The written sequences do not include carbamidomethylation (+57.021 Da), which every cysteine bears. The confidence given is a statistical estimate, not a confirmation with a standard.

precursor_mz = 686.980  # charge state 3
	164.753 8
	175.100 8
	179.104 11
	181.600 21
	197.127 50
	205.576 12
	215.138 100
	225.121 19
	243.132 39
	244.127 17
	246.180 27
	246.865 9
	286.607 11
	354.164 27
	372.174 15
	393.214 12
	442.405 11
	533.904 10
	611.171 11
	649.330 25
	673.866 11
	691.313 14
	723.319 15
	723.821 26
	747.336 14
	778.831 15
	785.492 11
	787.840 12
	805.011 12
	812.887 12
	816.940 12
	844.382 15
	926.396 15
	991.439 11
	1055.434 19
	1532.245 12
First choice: EIELEDKFENM[+31.9898]GAQM[+15.9949]VK
Match probability: 0.90
Chemical formula: C86H139N21O33S2
Matched intensity: 61%
Cleavages seen: 9 of 16
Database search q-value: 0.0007
Observed mass: 2057.918 Da
Residues whose order the peaks leave open: E1-I2, D6-F8, N10-M11, G12-Q14, V16-K17
Peak assignments:
- a2, 215.138
- b2-18, 225.121
- b2, 243.132
- int DK, 244.127
- y2, 246.180
- b3-18, 354.164
- b3, 372.174
- y3, 393.214
- y6, 649.330
- y12^2+, 723.319
- y12^2+ iso1, 723.821
- y13-18^2+, 778.831
- y13^2+, 787.840
- y14^2+, 844.382
- y8, 926.396
- y9-64, 991.439
- y9, 1055.434

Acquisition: Proteins were proteolysed with trypsin. Instrument: Orbitrap Fusion Lumos; fragmentation: HCD.